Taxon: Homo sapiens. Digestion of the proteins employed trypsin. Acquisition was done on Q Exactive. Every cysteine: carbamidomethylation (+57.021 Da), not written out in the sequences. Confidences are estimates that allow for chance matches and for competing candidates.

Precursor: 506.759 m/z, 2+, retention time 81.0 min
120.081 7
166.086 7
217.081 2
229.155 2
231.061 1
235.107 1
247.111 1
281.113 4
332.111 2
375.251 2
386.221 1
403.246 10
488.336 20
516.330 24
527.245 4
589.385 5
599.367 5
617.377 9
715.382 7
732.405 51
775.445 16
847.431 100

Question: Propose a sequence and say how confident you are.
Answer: {"RVFITDDF": "firm, 99%"}

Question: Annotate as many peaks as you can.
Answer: 166.086 = y1 | 281.113 = y2 | 403.246 = b3 | 516.330 = b4 | 617.377 = b5 | 732.405 = b6 | 847.431 = b7 | 386.221 = b3-NH3 | 599.367 = b5-H2O | 715.382 = b6-NH3 | 375.251 = a3 | 488.336 = a4 | 589.385 = a5 | 217.081 = internal TD | 231.061 = internal DD | 332.111 = internal TDD | 120.081 = immonium F

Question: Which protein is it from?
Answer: Endoplasmin (HSP90B1, P14625), residues 415 to 422.